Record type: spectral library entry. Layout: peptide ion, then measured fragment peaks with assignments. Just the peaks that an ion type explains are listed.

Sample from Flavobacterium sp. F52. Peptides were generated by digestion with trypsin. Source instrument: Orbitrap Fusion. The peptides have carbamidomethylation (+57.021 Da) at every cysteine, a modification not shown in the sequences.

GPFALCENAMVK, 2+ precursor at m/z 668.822
302.15	36	b3
345.19	20	a4
373.19	33	b4
377.22	12	y3
448.26	13	y4
458.27	12	a5
475.16	11	int CENA
486.27	13	b5
562.30	17	y5
640.31	14	y11++
660.31	7	precursor-NH3++
673.33	7	y6-H2O
691.34	34	y6
851.37	100	y7
942.42	4	b9-H2O
946.44	4	y8-H2O
960.43	4	b9
964.46	77	y8
1035.50	29	y9
1182.56	13	y10
Certainty: firm

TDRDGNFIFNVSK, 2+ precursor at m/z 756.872
234.15	23	y2
333.21	29	y3
447.26	35	y4
451.70	26	b8-NH3++
590.78	26	b10++
594.32	59	y5
640.31	68	b11++
648.84	41	y11++
683.83	81	b12++
747.86	57	precursor-H2O++
748.36	100	precursor-NH3++
806.35	29	b7
891.43	39	a8
919.43	68	b8
1066.50	64	b9
1279.61	24	b11
Certainty: firm